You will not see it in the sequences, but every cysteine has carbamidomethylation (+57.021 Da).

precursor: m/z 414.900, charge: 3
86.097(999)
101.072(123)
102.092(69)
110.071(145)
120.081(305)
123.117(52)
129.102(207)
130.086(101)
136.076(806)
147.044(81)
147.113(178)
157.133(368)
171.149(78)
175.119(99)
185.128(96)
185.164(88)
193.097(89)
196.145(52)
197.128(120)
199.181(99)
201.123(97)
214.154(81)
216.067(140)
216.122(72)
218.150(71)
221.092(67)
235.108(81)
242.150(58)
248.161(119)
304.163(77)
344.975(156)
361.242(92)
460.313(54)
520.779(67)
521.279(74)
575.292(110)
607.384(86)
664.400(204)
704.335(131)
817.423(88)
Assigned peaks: y1 +K = 147.113; y2 +A = 218.150; y5 +GYH = 575.292; y6 +E = 704.335; y7 +L = 817.423; b2 +AL = 185.128; y1-H2O = 129.102; y1-NH3 = 130.086; y2-NH3 = 201.123; y9-H2O²⁺ = 520.779; a2 = 157.133; int(GY-CO) = 193.097; int(LQ-CO) = 214.154; int(GY) = 221.092; int(LQ) = 242.150; imm. L/I = 86.097; imm. Q = 101.072; imm. H = 110.071; imm. Y = 136.076; y9-H2O²⁺ M+1 = 521.279
Shortlist:
- ALQLLEGYHAK - 0.99
Chemical formula: C57H91N15O16
Calculated monoisotopic mass: 1241.6768 Da
Matched intensity: 65%
Backbone bonds with an ion: 6 of 10
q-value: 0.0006
Neutral mass: 1241.678 Da
Stretches of unproven order: A1-L2, Q3-L4, G7-H9

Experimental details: Proteins were cut into peptides with trypsin. The instrument was Q Exactive HF-X, and the fragmentation method was HCD.